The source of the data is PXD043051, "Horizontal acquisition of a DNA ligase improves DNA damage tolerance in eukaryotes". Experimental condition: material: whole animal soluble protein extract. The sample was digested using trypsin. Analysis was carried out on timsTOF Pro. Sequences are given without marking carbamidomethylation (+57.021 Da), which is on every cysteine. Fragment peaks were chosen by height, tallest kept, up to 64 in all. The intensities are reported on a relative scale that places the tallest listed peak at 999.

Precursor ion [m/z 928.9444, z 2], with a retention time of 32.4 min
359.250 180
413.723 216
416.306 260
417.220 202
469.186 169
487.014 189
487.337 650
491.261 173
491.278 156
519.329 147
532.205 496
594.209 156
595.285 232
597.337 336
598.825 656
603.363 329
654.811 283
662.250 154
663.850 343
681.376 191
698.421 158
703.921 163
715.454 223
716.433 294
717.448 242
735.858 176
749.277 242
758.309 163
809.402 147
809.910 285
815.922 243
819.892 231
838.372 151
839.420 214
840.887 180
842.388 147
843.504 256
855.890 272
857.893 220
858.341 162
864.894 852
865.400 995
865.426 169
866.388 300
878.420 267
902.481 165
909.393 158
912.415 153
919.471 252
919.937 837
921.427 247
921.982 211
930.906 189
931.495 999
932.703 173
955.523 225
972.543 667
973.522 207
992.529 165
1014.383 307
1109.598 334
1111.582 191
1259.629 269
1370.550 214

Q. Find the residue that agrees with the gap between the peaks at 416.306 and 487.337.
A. The observed gap, 71.031, agrees with the residue mass of alanine (A), 71.037.

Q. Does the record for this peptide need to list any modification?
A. Yes. Modification entry: cyclisation to pyroglutamate on the N-terminus.

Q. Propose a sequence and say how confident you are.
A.
1. [-17.0265]-QQYEESHEQIDALRK (0.99)

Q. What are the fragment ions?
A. y3 = 416.306, y4 = 487.337, b4 = 532.205, y10^2+ = 598.825, y6-NH3 = 698.421, y6 = 715.454, y13^2+ = 809.402, y13^2+ 13C = 809.910, y7 = 843.504, b14^2+ = 855.890, prec-H2O^2+ = 919.937, y8-NH3 = 955.523, y8 = 972.543, b8 = 1014.383, y9 = 1109.598, b11 = 1370.550

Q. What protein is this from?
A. Myosin heavy chain (EDS130_LOCUS17796, A0A814KYG7, Adineta ricciae), residues 1836 to 1850; the same sequence is also encoded elsewhere (other genes: 12).